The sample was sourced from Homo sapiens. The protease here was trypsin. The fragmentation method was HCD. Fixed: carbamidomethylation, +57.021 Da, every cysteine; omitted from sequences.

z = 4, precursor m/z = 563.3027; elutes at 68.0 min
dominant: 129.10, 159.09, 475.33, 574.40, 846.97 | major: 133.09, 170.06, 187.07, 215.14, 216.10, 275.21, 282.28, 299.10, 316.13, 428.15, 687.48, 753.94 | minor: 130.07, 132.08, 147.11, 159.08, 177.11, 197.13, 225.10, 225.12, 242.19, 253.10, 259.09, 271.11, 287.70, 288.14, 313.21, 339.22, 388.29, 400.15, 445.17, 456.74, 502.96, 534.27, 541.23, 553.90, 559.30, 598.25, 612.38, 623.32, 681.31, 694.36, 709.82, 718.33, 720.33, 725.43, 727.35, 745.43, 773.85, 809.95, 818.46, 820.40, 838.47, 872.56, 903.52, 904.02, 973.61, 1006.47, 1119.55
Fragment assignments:
mz,ion
147.11,y1
275.21,y2
388.29,y3
475.33,y4
574.40,y5
287.70,y5^2+
687.48,y6
872.56,y8
973.61,y9
612.38,y11^2+
725.43,y13^2+
753.94,y14^2+
502.96,y14^3+
818.46,y15^2+
846.97,y16^2+
903.52,y17^2+
316.13,b2
445.17,b3
718.33,b13^2+
129.10,y1-H2O
745.43,y14-NH3^2+
809.95,y15-NH3^2+
773.85,b14-NH3^2+
288.14,a2
159.08,int TG
187.07,int GE
197.13,int LT-H2O
215.14,int LT
242.19,int LK
259.09,int EE
159.09,immonium W
904.02,y17^2+ isotope
Peptide call: WEELGEGPEHLTGQLVSLKK
Assignment confidence: very high
PTMs: none | Molecular formula: C101H160N26O32 | Precursor error: +5.5 ppm | Intensity explained: 62% | Protein match: KICSTOR complex protein ITFG2 (ITFG2, Q969R8) | Position in protein: 157-176 | Organism: Homo sapiens | Measured neutral mass: 2249.182 Da | Order taken from the database: W1-E2, P8-E9, H10-L11